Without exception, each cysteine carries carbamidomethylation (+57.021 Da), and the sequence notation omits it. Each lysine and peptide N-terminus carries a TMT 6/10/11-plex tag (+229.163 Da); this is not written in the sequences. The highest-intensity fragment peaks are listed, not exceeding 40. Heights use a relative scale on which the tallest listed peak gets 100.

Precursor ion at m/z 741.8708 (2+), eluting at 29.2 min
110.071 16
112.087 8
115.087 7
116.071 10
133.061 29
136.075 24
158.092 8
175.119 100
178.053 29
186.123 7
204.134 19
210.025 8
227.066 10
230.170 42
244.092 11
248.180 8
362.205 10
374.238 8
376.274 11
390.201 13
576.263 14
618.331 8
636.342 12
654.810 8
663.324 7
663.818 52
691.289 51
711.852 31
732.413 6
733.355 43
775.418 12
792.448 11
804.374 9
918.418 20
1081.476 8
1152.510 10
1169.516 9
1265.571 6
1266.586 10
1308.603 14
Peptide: CGEDLNYARR
Match probability: 99%
Competing matches: none in contention
Modifications: only the fixed ones | Molecular formula: C58[13C]4H100N19[15N]O20S | Precursor error: +1.5 ppm | Intensity explained: 56% | Residues whose order the peaks leave open: G2-E3
What each peak is: y1 at 175.119, y6 at 792.448, b1 at 390.201, b3 at 576.263, b4 at 691.289, b5 at 804.374, b6 at 918.418, b7 at 1081.476, b8 at 1152.510, b9 at 1308.603, b9(2+) at 654.810, y1-17 at 158.092, y6-17 at 775.418, a1 at 362.205, p-17(2+) at 733.355, imm R-17 at 112.087, imm Y at 136.075, whole tag at 230.170

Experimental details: Cleavage enzyme: trypsin.